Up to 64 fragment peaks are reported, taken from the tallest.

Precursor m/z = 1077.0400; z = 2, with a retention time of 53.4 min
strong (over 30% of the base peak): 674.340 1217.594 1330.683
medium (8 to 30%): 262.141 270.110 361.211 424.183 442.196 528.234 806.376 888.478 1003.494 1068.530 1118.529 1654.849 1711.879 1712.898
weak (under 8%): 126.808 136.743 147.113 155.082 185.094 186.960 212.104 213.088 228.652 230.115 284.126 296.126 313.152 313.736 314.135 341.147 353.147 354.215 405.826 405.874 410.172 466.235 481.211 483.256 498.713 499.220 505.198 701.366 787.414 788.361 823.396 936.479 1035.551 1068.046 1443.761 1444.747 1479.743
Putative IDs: {"GPDATGPNILVDDTLPSEVDK": "very high"}
Elemental formula: C92H149N23O36
Cleavages seen: 16 of 20
Protein: 116 kDa U5 small nuclear ribonucleoprotein component (EFTUD2, Q15029)
Residues: 736-756
Protein's organism: Homo sapiens
Neutral mass: 2152.065 Da
Order not fixed by the main ion series: G1-P2, P7-N8, P16-E18
Peak identities: 674.340 -> y6 | 1330.683 -> y12 | 1217.594 -> y11 | 1118.529 -> y10 | 1654.849 -> y15 | 806.376 -> b9-NH3 | 1711.879 -> y16 | 888.478 -> y8 | 442.196 -> b5 | 1003.494 -> y9 | 361.211 -> y3 | 1068.530 -> parent-NH3^2+ | 270.110 -> b3 | 424.183 -> b5-H2O | 262.141 -> y2 | 528.234 -> int(PSEVD) | 313.152 -> a4 | 787.414 -> y7 | 212.104 -> int(PN) | 1443.761 -> y13 | 341.147 -> b4 | 499.220 -> b6 | 481.211 -> b6-H2O | 1068.046 -> parent-H2O^2+ | 213.088 -> int(PD) | 147.113 -> y1 | 1035.551 -> b11 | 936.479 -> b10 | 314.135 -> int(PSE) | 1479.743 -> b15 | 230.115 -> int(ATG) | 284.126 -> int(PDA) | 823.396 -> b9 | 296.126 -> int(PSE-H2O) | 185.094 -> int(PS) | 155.082 -> b2

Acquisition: Material from Homo sapiens was analysed. The data were collected using HCD fragmentation.